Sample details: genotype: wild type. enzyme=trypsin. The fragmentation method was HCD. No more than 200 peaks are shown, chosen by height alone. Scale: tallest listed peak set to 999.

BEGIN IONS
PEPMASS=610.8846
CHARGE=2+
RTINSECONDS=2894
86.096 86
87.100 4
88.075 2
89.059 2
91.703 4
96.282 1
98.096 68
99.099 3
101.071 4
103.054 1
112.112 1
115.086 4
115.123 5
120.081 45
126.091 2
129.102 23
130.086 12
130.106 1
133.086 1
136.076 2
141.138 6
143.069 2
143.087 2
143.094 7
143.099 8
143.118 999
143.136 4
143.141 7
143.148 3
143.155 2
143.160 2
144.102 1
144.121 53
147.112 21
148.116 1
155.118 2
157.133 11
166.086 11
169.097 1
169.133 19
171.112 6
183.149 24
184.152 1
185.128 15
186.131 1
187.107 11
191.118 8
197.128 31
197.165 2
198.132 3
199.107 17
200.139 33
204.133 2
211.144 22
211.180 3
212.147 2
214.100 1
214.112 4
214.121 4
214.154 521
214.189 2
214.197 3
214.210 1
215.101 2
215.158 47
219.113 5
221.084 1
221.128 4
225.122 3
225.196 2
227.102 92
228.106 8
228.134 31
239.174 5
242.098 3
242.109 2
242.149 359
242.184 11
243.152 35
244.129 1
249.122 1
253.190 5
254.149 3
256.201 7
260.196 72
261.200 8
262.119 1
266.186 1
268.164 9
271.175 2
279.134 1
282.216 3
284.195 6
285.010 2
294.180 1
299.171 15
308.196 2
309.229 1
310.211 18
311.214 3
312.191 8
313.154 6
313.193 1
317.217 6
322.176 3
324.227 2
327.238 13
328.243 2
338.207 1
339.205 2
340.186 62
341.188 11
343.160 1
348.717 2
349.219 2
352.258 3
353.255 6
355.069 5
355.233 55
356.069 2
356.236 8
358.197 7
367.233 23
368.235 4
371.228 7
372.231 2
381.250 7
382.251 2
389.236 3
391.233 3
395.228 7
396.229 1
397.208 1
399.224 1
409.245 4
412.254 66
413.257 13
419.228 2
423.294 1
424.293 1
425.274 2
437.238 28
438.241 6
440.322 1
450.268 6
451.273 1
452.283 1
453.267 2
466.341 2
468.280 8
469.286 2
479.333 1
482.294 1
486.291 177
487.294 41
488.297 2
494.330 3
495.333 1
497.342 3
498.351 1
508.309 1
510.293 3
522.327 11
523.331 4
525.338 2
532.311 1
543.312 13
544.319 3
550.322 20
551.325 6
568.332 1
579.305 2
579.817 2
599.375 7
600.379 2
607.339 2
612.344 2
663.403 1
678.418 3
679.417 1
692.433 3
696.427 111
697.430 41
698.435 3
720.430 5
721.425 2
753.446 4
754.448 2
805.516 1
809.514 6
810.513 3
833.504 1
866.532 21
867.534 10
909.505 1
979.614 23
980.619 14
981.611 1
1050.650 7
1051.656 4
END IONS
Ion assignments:
| m/z | ion |
|---|---|
| 143.118 | a1 |
| 214.154 | a2 |
| 242.149 | b2 |
| 486.291 | y4 |
| 696.427 | y6 |
| 227.102 | internal PE |
| 86.096 | immonium L/I |
| 260.196 | y2 |
| 412.254 | b4 |
| 340.186 | internal LPE |
| 355.233 | b3 |
| 487.294 | y4 M+1 |
| 697.430 | y6 M+1 |
| 243.152 | b2 M+1 |
| 437.238 | internal PLPE |
| 183.149 | internal IP-CO |
| 979.614 | y9 |
| 129.102 | y1-H2O |
| 211.144 | internal IP |
| 866.532 | y8 |
| 147.112 | y1 |
| 550.322 | internal PLPEI |
| 199.107 | internal PE-CO |
| 185.128 | internal AL |
| 980.619 | y9 M+1 |
| 327.238 | a3 |
| 413.257 | b4 M+1 |
| 130.086 | y1-NH3 |
| 157.133 | internal AL-CO |
| 242.184 | y2-H2O |
| 341.188 | internal LPE M+1 |
| 867.534 | y8 M+1 |
| 268.164 | internal GIP |
| 468.280 | y4-H2O |
| 356.236 | b3 M+1 |
| 261.200 | y2 M+1 |
| 228.106 | internal PE M+1 |
| 599.375 | y5 |
| 381.250 | internal LGIP |
| 371.228 | y3-H2O |
| 1050.650 | y10 |
| 284.195 | internal LGI |
| 171.112 | b1 |
| 438.241 | internal PLPE M+1 |
| 551.325 | internal PLPEI M+1 |
| 809.514 | y7 |
| 1051.656 | y10 M+1 |
| 87.100 | immonium L/I M+1 |
| 497.342 | a5 |
| 810.513 | y7 M+1 |
| 678.418 | y6-H2O |
| 389.236 | y3 |
| 322.176 | internal LPE-H2O |
| 698.435 | y6 M+2 |
| 328.243 | a3 M+1 |
| 469.286 | y4-H2O M+1 |
| 488.297 | y4 M+2 |
| 453.267 | internal LPEI |
| 600.379 | y5 M+1 |
| 324.227 | internal IPL |
| 308.196 | internal PLP |
| 525.338 | b5 |
| 372.231 | y3-H2O M+1 |
| 382.251 | internal LGIP M+1 |
| 348.717 | y6(2+) |
| 212.147 | internal IP M+1 |
| 349.219 | y6(2+) M+1 |
| 184.152 | internal IP-CO M+1 |
| 130.106 | y1-H2O M+1 |
| 679.417 | y6-H2O M+1 |
| 186.131 | internal AL M+1 |
| 148.116 | y1 M+1 |
Peptide call: (cam)-IALGIPLPEIK (favoured, 75%)
Observed mass: 1219.755 Da